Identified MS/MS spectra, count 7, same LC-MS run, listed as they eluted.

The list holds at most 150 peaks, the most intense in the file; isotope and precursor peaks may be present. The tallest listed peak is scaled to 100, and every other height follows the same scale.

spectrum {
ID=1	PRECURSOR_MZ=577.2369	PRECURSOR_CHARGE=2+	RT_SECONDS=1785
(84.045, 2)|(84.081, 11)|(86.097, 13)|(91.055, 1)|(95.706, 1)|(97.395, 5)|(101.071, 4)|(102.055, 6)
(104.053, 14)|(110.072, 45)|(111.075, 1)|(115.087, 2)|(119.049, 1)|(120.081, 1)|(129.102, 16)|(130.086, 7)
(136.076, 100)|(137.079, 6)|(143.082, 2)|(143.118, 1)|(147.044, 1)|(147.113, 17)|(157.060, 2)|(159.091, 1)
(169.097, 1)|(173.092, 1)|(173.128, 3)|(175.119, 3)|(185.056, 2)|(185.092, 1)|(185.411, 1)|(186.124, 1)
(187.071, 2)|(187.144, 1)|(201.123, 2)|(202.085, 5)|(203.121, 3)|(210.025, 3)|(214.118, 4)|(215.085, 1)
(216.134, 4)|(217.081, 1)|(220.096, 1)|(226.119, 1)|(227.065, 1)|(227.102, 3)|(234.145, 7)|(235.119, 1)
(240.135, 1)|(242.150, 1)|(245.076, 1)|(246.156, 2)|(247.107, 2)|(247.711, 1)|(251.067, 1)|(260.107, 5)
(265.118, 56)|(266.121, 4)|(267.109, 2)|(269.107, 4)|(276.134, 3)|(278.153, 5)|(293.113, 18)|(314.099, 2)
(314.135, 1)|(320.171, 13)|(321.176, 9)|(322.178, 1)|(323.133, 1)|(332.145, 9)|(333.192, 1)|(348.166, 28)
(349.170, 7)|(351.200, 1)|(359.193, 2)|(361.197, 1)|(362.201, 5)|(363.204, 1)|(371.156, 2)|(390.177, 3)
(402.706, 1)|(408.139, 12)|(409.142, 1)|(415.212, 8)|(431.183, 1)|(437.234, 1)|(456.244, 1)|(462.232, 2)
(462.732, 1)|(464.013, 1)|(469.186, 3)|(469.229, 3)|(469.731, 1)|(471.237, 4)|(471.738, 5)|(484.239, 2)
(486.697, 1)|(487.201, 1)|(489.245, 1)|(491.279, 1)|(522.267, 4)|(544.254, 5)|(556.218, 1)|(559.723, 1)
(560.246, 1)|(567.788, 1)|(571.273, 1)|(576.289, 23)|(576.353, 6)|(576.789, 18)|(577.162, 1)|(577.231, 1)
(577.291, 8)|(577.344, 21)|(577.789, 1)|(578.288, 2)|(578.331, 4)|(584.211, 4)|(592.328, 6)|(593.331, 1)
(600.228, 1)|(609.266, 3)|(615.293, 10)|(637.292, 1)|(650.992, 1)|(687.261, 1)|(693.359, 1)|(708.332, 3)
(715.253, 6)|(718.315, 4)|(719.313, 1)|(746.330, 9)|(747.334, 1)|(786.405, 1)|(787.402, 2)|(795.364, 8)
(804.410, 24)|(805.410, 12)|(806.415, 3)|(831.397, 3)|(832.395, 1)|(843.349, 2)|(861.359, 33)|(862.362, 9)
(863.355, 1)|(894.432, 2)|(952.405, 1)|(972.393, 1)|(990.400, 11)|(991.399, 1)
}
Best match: YEDMAEHMK, probability 99%
PTMs: none
Chemical formula: C48H72N12O17S2
Monoisotopic mass: 1152.4580 Da
Source protein: 14-3-3 domain-containing protein (PLOB_00047454, A0ABN8PS27)
Organism: Porites lobata
Assigned peaks: 84.045 imm. E-H2O; 84.081 imm. K-NH3; 102.055 imm. E; 104.053 imm. M; 110.072 imm. H; 111.075 imm. H+i; 129.102 y1-H2O; 130.086 y1-NH3; 136.076 imm. Y; 137.079 imm. Y+i; 147.113 y1; 217.081 internal-ED-CO; 227.065 internal-ED-H2O; 245.076 internal-ED; 265.118 a2; 266.121 a2+i; 267.109 internal-EH; 269.107 internal-HM; 278.153 y2; 293.113 b2; 408.139 b3; 409.142 b3+i; 415.212 y3; 431.183 y7^2; 469.186 internal-MAEH; 486.697 y8-H2O^2; 487.201 y8-H2O^2+i; 544.254 y4; 577.231 precursor^2; 615.293 y5; 746.330 y6; 747.334 y6+i; 843.349 y7-H2O; 861.359 y7; 862.362 y7+i; 972.393 y8-H2O; 990.400 y8; 991.399 y8+i

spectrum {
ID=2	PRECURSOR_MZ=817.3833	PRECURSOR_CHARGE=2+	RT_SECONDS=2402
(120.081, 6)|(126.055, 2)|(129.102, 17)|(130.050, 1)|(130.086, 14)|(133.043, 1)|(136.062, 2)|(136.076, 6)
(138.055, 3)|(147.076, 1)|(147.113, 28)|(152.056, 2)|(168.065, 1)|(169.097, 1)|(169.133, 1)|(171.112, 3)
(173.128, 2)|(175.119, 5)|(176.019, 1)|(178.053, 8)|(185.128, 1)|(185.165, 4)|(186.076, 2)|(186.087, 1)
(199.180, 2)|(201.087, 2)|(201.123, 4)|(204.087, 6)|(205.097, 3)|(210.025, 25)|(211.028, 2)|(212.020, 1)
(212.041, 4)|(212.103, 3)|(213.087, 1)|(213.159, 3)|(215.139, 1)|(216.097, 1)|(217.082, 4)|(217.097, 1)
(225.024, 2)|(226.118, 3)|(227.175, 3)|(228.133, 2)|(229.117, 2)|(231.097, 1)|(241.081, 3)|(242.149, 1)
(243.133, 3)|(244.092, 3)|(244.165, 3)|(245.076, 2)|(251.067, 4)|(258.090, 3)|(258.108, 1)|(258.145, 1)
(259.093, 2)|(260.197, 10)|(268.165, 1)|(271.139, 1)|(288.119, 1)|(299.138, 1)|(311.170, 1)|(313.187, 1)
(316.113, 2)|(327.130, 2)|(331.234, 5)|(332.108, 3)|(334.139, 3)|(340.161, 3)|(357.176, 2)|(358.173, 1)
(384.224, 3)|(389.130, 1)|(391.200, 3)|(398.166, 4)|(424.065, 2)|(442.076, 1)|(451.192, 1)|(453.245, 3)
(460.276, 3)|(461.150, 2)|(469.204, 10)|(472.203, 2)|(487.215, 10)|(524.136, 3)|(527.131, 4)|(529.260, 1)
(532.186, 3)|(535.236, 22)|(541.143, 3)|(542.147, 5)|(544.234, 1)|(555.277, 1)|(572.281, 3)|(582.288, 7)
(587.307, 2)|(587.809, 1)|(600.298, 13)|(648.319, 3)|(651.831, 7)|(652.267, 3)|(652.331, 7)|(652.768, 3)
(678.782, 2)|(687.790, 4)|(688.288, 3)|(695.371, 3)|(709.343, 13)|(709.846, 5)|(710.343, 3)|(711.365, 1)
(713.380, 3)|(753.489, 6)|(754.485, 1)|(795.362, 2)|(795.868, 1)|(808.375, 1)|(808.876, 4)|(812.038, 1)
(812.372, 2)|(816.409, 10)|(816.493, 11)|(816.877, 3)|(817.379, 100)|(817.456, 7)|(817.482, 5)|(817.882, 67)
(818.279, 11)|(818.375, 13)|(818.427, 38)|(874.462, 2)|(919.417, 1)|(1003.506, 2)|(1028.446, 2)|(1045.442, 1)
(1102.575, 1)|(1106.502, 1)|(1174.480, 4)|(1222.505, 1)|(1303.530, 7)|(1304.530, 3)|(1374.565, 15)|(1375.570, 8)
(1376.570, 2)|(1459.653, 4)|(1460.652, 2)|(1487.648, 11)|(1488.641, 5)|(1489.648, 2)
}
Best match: TDDEAVEREEEAIK, probability 99%
PTMs: none
Chemical formula: C66H108N18O30
Monoisotopic mass: 1632.7479 Da
Source protein: Histidine kinase/HSP90-like ATPase domain-containing protein (PLOB_00026159, A0ABN8NRC1)
Organism: Porites lobata
Assigned peaks: 129.102 y1-H2O; 130.086 y1-NH3; 147.113 y1; 217.082 b2; 260.197 y2; 316.113 internal-DEA; 331.234 y3; 332.108 b3; 460.276 y4; 461.150 b4; 532.186 b5; 544.234 internal-EREE; 587.307 y10^2; 587.809 y10^2+i; 651.831 y11^2; 652.267 b11^2; 652.331 y11^2+i; 652.768 b11^2+i; 678.782 b12-H2O^2; 687.790 b12^2; 688.288 b12^2+i; 709.343 y12^2; 709.846 y12^2+i; 710.343 y12^2+2i; 808.375 precursor-H2O^2; 817.379 precursor^2; 817.882 precursor^2+i; 874.462 y7; 1003.506 y8; 1045.442 b9; 1102.575 y9; 1174.480 b10; 1303.530 b11; 1304.530 b11+i; 1374.565 b12; 1375.570 b12+i; 1376.570 b12+2i; 1459.653 a13; 1460.652 a13+i; 1487.648 b13; 1488.641 b13+i; 1489.648 b13+2i

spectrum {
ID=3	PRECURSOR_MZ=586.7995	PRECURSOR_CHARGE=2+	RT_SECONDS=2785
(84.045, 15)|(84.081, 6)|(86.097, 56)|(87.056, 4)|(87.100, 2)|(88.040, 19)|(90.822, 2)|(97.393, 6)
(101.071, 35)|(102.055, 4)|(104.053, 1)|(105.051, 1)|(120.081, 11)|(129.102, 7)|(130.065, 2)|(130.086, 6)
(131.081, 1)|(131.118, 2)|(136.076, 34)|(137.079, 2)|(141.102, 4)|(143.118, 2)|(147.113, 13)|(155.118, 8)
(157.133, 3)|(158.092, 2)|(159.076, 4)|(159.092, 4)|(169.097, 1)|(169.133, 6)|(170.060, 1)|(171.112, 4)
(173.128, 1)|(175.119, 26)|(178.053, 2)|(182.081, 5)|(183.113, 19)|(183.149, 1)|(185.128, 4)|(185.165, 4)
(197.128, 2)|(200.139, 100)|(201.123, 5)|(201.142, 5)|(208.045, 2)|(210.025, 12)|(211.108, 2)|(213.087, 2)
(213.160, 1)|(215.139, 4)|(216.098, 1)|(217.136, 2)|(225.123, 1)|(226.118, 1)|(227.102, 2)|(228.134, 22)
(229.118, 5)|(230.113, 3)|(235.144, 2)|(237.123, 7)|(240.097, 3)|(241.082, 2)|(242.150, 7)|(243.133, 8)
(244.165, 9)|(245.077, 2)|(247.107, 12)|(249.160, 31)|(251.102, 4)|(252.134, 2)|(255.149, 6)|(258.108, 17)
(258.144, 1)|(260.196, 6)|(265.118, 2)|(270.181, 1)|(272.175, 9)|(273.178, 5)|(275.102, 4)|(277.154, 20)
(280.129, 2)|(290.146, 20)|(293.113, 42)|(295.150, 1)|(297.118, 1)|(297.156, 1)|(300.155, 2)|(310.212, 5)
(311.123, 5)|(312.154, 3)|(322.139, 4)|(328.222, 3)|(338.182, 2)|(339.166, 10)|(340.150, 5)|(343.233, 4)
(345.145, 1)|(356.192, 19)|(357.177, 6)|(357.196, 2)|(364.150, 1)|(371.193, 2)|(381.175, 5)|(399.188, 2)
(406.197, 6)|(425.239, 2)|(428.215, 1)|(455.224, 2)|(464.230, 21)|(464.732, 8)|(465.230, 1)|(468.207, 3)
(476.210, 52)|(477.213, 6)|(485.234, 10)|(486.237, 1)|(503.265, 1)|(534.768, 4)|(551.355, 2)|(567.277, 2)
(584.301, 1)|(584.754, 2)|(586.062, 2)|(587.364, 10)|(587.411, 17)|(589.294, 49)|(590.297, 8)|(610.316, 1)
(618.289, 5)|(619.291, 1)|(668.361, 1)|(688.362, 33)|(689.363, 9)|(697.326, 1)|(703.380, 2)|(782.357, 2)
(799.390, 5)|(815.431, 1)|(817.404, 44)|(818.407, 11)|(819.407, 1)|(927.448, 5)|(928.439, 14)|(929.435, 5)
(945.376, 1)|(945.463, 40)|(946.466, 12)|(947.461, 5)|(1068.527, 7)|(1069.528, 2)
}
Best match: NLQEVIGEDR, probability 99%
PTMs: none
Chemical formula: C48H81N15O19
Monoisotopic mass: 1171.5833 Da
Source protein: Tyrosine--tRNA ligase (PLOB_00045230, A0ABN8PRN0)
Organism: Porites lobata
Assigned peaks: 84.045 imm. E-H2O; 86.097 imm. L/I; 87.056 a1; 87.100 imm. L/I+i; 88.040 imm. D; 101.071 imm. Q; 102.055 imm. E; 143.118 internal-IG-CO; 158.092 y1-NH3; 171.112 internal-IG; 175.119 y1; 185.165 internal-VI-CO; 200.139 a2; 201.123 internal-EV-CO; 201.142 a2+i; 211.108 b2-NH3; 213.160 internal-VI; 228.134 b2; 229.118 internal-EV; 230.113 internal-QE-CO; 240.097 internal-QE-H2O; 242.150 internal-LQ; 245.077 internal-ED; 258.108 internal-QE; 270.181 internal-VIG; 290.146 y2; 295.150 y5^2; 300.155 internal-IGE; 338.182 b3-H2O; 339.166 b3-NH3; 356.192 b3; 357.177 internal-QEV; 357.196 b3+i; 371.193 internal-LQE; 464.230 y8-H2O^2; 464.732 y8-H2O^2+i; 465.230 y8-H2O^2+2i; 468.207 b4-NH3; 476.210 y4; 477.213 y4+i; 485.234 b4; 486.237 b4+i; 567.277 b5-NH3; 584.301 b5; 589.294 y5; 590.297 y5+i; 688.362 y6; 689.363 y6+i; 799.390 y7-H2O; 817.404 y7; 818.407 y7+i; 819.407 y7+2i; 927.448 y8-H2O; 928.439 y8-NH3; 929.435 y8-NH3+i; 945.463 y8; 946.466 y8+i

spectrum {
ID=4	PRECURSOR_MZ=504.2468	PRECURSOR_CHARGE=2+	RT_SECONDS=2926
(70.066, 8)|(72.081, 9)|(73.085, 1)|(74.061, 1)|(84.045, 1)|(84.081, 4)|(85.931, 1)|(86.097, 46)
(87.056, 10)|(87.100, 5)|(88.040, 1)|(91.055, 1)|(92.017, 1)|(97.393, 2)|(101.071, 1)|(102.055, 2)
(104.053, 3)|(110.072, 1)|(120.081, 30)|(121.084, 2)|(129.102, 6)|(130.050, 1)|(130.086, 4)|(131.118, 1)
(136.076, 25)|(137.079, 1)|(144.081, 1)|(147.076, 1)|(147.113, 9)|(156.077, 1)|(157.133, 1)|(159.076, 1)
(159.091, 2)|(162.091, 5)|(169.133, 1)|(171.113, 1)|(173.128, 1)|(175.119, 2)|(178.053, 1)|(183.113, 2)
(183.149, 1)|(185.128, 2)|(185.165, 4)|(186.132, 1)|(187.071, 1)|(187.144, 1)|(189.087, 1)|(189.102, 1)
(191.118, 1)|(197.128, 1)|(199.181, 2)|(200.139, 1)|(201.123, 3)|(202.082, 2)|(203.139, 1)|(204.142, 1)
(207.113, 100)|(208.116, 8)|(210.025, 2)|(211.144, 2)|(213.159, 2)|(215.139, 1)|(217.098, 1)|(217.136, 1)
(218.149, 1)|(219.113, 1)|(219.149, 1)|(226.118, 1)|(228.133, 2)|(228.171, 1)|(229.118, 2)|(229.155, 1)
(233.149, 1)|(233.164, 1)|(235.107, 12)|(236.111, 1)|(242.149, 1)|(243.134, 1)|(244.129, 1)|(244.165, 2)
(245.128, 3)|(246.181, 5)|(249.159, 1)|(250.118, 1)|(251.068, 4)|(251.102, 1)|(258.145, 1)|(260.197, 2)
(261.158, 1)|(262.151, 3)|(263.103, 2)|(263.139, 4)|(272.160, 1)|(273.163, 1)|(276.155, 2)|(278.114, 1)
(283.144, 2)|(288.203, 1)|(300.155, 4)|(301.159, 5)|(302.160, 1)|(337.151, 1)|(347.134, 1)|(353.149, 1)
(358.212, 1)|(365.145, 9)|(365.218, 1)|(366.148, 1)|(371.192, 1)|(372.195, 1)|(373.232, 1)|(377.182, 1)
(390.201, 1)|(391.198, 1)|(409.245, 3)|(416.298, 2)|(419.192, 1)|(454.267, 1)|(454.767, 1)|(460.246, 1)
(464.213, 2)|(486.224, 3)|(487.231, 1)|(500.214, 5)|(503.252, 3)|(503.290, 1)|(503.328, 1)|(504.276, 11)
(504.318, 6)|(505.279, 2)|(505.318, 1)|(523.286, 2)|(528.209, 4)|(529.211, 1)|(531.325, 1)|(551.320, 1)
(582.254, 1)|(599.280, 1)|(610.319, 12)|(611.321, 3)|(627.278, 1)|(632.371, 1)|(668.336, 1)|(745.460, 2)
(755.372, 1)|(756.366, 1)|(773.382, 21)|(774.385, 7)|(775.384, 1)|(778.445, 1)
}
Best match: SFYSNYVK, probability 99%
PTMs: none
Chemical formula: C48H66N10O14
Monoisotopic mass: 1006.4760 Da
Source protein: Glycosyl hydrolase family 13 catalytic domain-containing protein (PLOB_00024379, A0ABN8NQH3)
Organism: Porites lobata
Assigned peaks: 72.081 imm. V; 73.085 imm. V+i; 84.081 imm. K-NH3; 87.056 imm. N; 120.081 imm. F; 121.084 imm. F+i; 129.102 y1-H2O; 130.086 y1-NH3; 136.076 imm. Y; 137.079 imm. Y+i; 147.113 y1; 202.082 internal-SN; 207.113 a2; 208.116 a2+i; 217.098 b2-H2O; 228.171 y2-H2O; 229.155 y2-NH3; 235.107 b2; 236.111 b2+i; 246.181 y2; 250.118 internal-NY-CO; 251.102 internal-YS; 263.139 internal-YV; 278.114 internal-NY; 347.134 internal-YSN-H2O; 365.145 internal-YSN; 366.148 internal-YSN+i; 377.182 internal-NYV; 409.245 y3; 464.213 internal-SNYV; 505.279 y4-H2O; 523.286 y4; 528.209 internal-YSNY; 529.211 internal-YSNY+i; 610.319 y5; 611.321 y5+i; 755.372 y6-H2O; 773.382 y6; 774.385 y6+i; 775.384 y6+2i

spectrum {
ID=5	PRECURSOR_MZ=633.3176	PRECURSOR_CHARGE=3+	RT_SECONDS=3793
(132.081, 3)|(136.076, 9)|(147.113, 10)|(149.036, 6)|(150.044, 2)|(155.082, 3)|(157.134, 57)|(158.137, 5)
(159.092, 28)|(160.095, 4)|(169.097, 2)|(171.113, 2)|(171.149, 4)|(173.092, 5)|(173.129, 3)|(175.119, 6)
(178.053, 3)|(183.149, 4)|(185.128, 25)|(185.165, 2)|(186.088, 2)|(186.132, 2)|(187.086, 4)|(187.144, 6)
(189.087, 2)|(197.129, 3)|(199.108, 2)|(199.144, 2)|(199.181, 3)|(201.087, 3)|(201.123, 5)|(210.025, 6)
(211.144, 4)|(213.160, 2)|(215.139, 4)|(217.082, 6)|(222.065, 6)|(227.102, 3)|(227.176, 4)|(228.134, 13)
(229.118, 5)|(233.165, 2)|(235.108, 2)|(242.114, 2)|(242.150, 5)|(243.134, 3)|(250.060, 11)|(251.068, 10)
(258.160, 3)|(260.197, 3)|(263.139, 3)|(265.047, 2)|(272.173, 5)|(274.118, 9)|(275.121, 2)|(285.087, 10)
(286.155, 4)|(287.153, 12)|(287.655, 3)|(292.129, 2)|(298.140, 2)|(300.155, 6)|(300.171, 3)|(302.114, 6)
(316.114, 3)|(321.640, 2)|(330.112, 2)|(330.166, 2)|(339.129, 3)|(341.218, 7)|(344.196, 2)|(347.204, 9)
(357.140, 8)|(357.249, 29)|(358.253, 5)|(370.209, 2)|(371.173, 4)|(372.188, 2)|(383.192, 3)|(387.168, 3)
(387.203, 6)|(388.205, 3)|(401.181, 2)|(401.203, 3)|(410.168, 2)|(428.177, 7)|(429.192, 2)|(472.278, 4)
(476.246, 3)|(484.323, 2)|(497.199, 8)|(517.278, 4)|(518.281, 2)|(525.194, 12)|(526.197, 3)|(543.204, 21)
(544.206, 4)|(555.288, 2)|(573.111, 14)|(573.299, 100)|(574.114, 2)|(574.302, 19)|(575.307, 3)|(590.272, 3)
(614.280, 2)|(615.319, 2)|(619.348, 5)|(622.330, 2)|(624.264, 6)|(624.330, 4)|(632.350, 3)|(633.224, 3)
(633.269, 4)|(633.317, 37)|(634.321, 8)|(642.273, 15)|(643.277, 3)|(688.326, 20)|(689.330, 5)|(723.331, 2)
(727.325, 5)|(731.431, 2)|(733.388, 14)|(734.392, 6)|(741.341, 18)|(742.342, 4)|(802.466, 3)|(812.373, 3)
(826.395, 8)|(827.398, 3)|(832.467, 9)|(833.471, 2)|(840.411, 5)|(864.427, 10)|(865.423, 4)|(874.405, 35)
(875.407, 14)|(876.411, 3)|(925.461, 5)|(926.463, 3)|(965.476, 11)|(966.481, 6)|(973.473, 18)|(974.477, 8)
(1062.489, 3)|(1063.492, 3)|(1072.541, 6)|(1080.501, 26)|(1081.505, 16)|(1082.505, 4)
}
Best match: IAPGSDADVVVWDPEATR, probability 99%
PTMs: none
Chemical formula: C83H128N22O29
Monoisotopic mass: 1896.9218 Da
Source protein: dihydropyrimidinase (PLOB_00011755, A0ABN8QWR3)
Organism: Porites lobata
Assigned peaks: 155.082 internal-PG; 157.134 a2; 158.137 a2+i; 159.092 imm. W; 160.095 imm. W+i; 169.097 internal-AP; 171.149 internal-VV-CO; 173.092 internal-AT; 175.119 y1; 185.128 b2; 186.132 b2+i; 199.108 internal-PE-CO; 199.144 internal-VV; 201.087 internal-EA; 227.102 internal-PE; 242.114 internal-PGS; 258.160 internal-VW-CO; 274.118 internal-WD-CO; 275.121 internal-WD-CO+i; 286.155 internal-VW; 287.153 y5^2; 287.655 y5^2+i; 298.140 internal-PEA; 302.114 internal-WD; 347.204 y3; 357.140 internal-PGSD; 401.181 internal-VWD; 428.177 internal-PGSDA; 429.192 y7-NH3^2; 476.246 y4; 543.204 internal-PGSDAD; 544.206 internal-PGSDAD+i; 555.288 y5-H2O; 573.299 y5; 574.302 y5+i; 575.307 y5+2i; 633.317 precursor^3; 688.326 y6; 689.330 y6+i; 727.325 b8; 826.395 b9; 827.398 b9+i; 874.405 y7; 875.407 y7+i; 876.411 y7+2i; 925.461 b10; 926.463 b10+i; 973.473 y8; 974.477 y8+i; 1072.541 y9

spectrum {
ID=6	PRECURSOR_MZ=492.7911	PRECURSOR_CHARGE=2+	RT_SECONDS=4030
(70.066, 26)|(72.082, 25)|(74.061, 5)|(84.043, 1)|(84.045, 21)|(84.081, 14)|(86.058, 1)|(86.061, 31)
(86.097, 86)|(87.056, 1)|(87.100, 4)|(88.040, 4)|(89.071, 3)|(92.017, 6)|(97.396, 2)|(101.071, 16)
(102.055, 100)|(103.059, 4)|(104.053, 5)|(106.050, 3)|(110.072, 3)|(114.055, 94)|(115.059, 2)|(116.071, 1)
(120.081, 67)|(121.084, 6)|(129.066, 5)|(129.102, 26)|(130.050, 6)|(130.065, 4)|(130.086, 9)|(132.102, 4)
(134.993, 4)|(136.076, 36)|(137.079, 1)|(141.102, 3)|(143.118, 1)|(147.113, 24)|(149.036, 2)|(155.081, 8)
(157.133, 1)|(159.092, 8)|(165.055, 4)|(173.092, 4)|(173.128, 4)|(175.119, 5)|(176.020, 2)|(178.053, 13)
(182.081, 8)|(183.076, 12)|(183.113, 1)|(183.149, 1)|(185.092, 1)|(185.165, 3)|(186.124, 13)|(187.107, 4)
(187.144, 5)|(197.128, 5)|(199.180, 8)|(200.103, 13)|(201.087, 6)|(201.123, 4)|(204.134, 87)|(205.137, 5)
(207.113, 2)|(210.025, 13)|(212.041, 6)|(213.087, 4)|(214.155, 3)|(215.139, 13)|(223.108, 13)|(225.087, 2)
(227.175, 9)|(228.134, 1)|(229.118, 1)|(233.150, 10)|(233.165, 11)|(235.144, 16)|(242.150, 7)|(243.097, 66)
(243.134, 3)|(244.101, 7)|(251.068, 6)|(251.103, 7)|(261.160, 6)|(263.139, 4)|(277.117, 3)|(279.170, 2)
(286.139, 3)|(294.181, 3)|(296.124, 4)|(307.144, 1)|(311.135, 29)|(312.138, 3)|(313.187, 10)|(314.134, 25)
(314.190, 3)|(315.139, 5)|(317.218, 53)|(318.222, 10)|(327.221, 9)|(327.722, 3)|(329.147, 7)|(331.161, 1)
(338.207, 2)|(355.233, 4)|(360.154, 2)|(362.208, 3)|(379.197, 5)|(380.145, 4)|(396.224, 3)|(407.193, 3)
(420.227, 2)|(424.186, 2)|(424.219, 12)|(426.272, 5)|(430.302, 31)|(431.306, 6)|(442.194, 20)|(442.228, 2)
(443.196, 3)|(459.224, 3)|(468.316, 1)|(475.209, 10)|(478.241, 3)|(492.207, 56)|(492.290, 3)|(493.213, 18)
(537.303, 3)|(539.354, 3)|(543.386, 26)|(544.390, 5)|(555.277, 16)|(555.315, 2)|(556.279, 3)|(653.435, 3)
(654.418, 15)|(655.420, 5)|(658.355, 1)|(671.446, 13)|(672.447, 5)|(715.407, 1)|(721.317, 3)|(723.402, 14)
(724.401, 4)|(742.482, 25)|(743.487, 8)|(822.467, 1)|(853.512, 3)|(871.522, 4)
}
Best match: (+42.01)-AEAQLLLGK, probability 99%
PTMs: acetylation on the N-terminus
Chemical formula: C44H77N11O14
Monoisotopic mass: 983.5651 Da
Source protein: C-1-tetrahydrofolate synthase, cytoplasmic (PLOB_00007383, A0ABN8QP83)
Organism: Porites lobata
Assigned peaks: 84.045 imm. E-H2O; 84.081 imm. K-NH3; 86.061 a1; 86.097 imm. L/I; 87.100 imm. L/I+i; 101.071 imm. Q; 102.055 imm. E; 103.059 imm. E+i; 114.055 b1; 115.059 b1+i; 129.102 y1-H2O; 130.086 y1-NH3; 147.113 y1; 173.092 internal-EA-CO; 183.076 internal-EA-H2O; 186.124 y2-H2O; 187.107 y2-NH3; 199.180 internal-LL-CO; 200.103 internal-AQ; 201.087 internal-EA; 204.134 y2; 205.137 y2+i; 214.155 internal-QL-CO; 225.087 b2-H2O; 227.175 internal-LL; 242.150 internal-QL; 243.097 b2; 244.101 b2+i; 286.139 a3; 296.124 b3-H2O; 311.135 internal-EAQ-H2O; 312.138 internal-EAQ-H2O+i; 313.187 internal-AQL; 314.134 b3; 314.190 internal-AQL+i; 315.139 b3+i; 317.218 y3; 318.222 y3+i; 329.147 internal-EAQ; 355.233 internal-QLL; 424.186 b4-H2O; 426.272 internal-AQLL; 430.302 y4; 431.306 y4+i; 442.194 b4; 442.228 internal-EAQL; 443.196 b4+i; 468.316 internal-QLLL; 543.386 y5; 544.390 y5+i; 555.277 b5; 556.279 b5+i; 654.418 y6-NH3; 655.420 y6-NH3+i; 671.446 y6; 672.447 y6+i; 742.482 y7; 743.487 y7+i; 853.512 y8-H2O; 871.522 y8

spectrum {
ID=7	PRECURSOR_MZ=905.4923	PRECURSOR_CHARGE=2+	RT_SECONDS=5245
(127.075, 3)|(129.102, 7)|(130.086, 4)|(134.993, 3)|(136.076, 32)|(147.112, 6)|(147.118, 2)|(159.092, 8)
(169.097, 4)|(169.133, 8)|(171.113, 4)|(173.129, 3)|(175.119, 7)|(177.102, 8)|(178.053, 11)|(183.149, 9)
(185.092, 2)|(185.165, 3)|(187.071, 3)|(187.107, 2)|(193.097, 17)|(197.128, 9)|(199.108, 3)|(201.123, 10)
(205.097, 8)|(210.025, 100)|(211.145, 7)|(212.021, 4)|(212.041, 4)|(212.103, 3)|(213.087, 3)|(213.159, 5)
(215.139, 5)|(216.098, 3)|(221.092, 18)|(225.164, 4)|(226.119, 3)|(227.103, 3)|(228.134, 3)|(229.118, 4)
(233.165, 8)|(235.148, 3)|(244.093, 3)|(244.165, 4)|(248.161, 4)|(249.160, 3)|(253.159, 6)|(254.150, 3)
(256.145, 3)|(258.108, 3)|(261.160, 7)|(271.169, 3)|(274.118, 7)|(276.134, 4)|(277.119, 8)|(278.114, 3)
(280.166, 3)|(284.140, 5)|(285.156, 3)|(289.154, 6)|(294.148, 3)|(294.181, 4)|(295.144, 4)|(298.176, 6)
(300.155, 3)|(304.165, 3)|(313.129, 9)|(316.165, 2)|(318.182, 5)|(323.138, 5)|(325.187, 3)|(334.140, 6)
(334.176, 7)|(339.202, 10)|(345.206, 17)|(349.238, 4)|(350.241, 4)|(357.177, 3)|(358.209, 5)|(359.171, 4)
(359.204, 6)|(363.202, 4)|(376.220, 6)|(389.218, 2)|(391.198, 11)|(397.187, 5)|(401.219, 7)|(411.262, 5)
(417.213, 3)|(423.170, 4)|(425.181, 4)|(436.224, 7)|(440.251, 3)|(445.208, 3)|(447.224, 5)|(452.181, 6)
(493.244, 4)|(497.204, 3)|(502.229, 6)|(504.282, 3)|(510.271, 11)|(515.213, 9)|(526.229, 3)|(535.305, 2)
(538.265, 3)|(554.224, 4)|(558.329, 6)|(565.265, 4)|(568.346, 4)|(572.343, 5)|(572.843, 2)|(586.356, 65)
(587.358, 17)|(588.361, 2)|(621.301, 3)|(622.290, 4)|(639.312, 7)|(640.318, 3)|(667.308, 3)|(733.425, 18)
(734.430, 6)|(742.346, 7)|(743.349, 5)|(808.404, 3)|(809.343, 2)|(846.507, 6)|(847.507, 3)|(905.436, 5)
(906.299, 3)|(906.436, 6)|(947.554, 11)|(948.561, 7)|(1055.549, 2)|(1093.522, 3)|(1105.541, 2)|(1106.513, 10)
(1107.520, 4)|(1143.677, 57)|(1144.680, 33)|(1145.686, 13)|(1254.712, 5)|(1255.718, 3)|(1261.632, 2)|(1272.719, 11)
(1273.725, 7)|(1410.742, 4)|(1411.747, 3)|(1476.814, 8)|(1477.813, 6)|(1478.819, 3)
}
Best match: GYLGFEPVTLFPIQTK, probability 99%
PTMs: none
Chemical formula: C88H132N18O23
Monoisotopic mass: 1808.9713 Da
Source protein: Metallopeptidase M24 family protein (PLOB_00025689, A0ABN8NPJ9)
Organism: Porites lobata
Assigned peaks: 129.102 y1-H2O; 130.086 y1-NH3; 136.076 imm. Y; 147.112 y1; 193.097 a2; 221.092 b2; 248.161 y2; 280.166 internal-PVT-H2O; 298.176 internal-PVT; 316.165 b3-H2O; 318.182 internal-LGF; 334.140 internal-GFE; 334.176 b3; 339.202 internal-PIQ; 358.209 y3-H2O; 363.202 a4; 376.220 y3; 391.198 b4; 411.262 internal-PVTL; 440.251 internal-PIQT; 447.224 internal-LGFE; 510.271 a5; 538.265 b5; 558.329 internal-PVTLF; 568.346 y5-H2O; 572.343 y10^2; 572.843 y10^2+i; 586.356 y5; 587.358 y5+i; 588.361 y5+2i; 639.312 a6; 640.318 a6+i; 667.308 b6; 733.425 y6; 734.430 y6+i; 846.507 y7; 847.507 y7+i; 947.554 y8; 948.561 y8+i; 1143.677 y10; 1144.680 y10+i; 1145.686 y10+2i; 1254.712 y11-H2O; 1255.718 y11-H2O+i; 1272.719 y11; 1273.725 y11+i; 1476.814 y13; 1477.813 y13+i; 1478.819 y13+2i

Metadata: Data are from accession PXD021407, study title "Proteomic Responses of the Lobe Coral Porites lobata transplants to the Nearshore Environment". The sample was obtained from Porites lobata. Reciprocal transplant experiment with lobe coral colonies from a polluted nearshore site and a less polluted offshore site, testing whether the populations are locally adapted. Fragments of three colonies per population were back- or cross-transplanted for 30 days (4 origin-by-site treatments) and the coral host proteome was compared. Sample conditions: material: coral fragment; extract: host S9 post-mitochondrial protein fraction, tryptic digest. Enzymatic digestion was performed using trypsin. Peptides were fragmented with HCD and the spectra were recorded on Q Exactive.